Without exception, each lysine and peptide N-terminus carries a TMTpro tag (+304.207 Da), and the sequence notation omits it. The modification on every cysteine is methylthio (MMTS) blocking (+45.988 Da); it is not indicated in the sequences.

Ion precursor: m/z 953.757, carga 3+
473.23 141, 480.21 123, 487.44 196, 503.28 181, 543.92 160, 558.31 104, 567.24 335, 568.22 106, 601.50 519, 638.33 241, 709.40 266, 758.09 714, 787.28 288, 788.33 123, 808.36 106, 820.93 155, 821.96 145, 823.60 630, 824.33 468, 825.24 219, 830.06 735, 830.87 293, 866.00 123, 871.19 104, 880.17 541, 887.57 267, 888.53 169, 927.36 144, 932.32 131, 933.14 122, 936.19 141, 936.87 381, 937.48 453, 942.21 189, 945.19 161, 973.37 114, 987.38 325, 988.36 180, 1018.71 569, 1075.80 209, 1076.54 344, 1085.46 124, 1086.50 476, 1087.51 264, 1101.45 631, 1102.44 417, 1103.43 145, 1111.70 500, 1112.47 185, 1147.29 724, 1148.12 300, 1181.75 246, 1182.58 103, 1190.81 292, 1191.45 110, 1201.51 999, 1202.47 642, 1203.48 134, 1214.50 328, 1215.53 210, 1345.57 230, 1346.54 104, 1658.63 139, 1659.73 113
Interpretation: HDDDWIDPTDMLNYDAASGTM[+15.9949]R - 0.99
Modifications: oxidation on M21; Calculated mass: 2858.2448 Da; Matched intensity: 77%; Species: Homo sapiens; Measured neutral mass: 2858.249 Da; Specificity: one end was not made by the enzyme
Fragment ions: y4 480.21, b5^2+ 487.44, b6^2+ 543.92, y5 567.24, y5 13C 568.22, b7^2+ 601.50, y6 638.33, y7 709.40, b10^2+ 758.09, b4 787.28, b4 13C 788.33, y15-H2O^2+ 820.93, b11^2+ 823.60, y8 824.33, y8 13C 825.24, y15^2+ 830.06, b12^2+ 880.17, y16^2+ 887.57, b13^2+ 936.87, b5 973.37, y9 987.38, y9 13C 988.36, b14^2+ 1018.71, b15^2+ 1075.80, y19-H2O^2+ 1085.46, b6 1086.50, b6 13C 1087.51, y10 1101.45, y10 13C 1102.44, b16^2+ 1111.70, b17^2+ 1147.29, b18^2+ 1190.81, b7 1201.51, b7 13C 1202.47, y11 1214.50, y11 13C 1215.53, y12 1345.57, y12 13C 1346.54, y15 1658.63, y15 13C 1659.73

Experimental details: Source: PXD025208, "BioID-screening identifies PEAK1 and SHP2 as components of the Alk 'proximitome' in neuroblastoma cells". Material from Homo sapiens was analysed. Sample conditions: strain: neuroblastoma cell line expressing inducible ALK-BirA*; material: cells; extract: streptavidin pull-down of biotinylated proteins. The digest was prepared with trypsin. Data were collected with CID fragmentation on Orbitrap Fusion Lumos. Fragment masses are of low resolution, good to about 0.5 m/z.